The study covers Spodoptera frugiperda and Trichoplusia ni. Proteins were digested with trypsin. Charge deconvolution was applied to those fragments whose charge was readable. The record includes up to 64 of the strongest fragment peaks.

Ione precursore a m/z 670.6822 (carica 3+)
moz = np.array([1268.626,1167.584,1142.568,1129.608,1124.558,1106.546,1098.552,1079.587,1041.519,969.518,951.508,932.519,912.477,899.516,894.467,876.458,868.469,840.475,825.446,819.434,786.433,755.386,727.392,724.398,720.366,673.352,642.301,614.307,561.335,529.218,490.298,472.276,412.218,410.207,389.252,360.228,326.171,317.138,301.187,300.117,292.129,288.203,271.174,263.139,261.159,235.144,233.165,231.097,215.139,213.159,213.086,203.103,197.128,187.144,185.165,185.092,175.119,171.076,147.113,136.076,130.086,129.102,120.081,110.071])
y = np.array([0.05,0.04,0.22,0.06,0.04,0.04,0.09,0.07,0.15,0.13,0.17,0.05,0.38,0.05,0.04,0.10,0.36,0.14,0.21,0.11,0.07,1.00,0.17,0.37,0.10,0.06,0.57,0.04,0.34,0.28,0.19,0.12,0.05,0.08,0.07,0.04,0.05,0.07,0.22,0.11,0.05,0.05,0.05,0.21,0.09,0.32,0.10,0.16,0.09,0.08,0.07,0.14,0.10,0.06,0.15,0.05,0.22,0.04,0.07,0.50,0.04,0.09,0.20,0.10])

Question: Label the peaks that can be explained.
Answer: 136.076 -> Imm-Y; 175.119 -> y1+; 185.092 -> int(PD-CO); 187.144 -> int(IT-CO); 197.128 -> int(IT-H2O); 203.103 -> int(TT); 213.086 -> int(PD); 215.139 -> int(IT); 231.097 -> int(TE); 271.174 -> y2-NH3+; 288.203 -> y2+; 317.138 -> b2+; 326.171 -> int(PDL); 389.252 -> y3+; 490.298 -> y4+; 529.218 -> b4+; 561.335 -> y5+; 614.307 -> a5+; 642.301 -> b5+; 724.398 -> y6+; 727.392 -> a6+; 755.386 -> b6+; 825.446 -> y7+; 840.475 -> a7+; 868.469 -> b7+; 894.467 -> y8-H2O+; 912.477 -> y8+; 951.508 -> b8-H2O+; 969.518 -> b8+; 1041.519 -> y9+; 1098.552 -> b9+; 1124.558 -> y10-H2O+; 1142.568 -> y10+; 1167.584 -> b10-H2O+; 1268.626 -> b11-H2O+

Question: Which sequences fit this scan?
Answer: {"C(cam)RPDLLITESTYATTIR": 0.99}

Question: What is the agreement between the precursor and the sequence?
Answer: The theoretical m/z is 670.6823, which gives an error of -0.2 ppm.

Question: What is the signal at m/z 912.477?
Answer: For m/z 912.477, the assignment is y8+: the last 8 residues (STYATTIR), charge 1+.

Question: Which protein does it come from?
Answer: Integrator complex subunit 11 (LOC118267637, A0A2H1VFQ1, Spodoptera frugiperda), residues 195 to 211; number of other genes with the same peptide: 1.